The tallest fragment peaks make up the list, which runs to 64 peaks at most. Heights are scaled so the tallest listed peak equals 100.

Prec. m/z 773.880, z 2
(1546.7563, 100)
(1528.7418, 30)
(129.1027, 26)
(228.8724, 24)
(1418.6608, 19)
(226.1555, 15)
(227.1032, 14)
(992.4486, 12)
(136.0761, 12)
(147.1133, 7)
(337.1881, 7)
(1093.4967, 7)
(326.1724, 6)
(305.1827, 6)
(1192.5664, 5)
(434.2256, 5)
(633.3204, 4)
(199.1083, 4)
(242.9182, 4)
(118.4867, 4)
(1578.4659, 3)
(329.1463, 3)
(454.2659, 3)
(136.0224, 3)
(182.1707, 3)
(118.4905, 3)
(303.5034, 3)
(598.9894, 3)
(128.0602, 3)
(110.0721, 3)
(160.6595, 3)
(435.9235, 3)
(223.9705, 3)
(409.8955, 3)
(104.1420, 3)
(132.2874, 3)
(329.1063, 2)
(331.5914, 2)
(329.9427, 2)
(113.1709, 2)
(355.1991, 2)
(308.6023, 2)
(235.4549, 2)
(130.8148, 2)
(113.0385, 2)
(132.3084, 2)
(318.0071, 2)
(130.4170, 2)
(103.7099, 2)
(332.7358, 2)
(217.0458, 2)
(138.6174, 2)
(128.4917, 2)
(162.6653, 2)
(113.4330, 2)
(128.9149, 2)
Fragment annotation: {"y1-H2O": 129.1027, "y1": 147.1133, "b2": 226.1555, "y3": 305.1827, "int PEV": 326.1724, "int AQE": 329.1463, "b3-H2O": 337.1881, "b3": 355.1991, "y4": 434.2256, "b4": 454.2659, "y6": 633.3204, "y9": 992.4486, "y10": 1093.4967, "y11": 1192.5664, "y13": 1418.6608, "precursor": 1546.7563}
Likeliest peptide: KPEVTGC(+71.04)QAQEGTK - leaning, 70%
Neutral mass: 1545.745 Da

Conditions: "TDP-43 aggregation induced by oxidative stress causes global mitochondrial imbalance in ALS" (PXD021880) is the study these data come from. Species sampled: Mus musculus. The digest was prepared with trypsin. MS instrument: Q Exactive HF. Charge deconvolution was applied to those fragments whose charge was readable.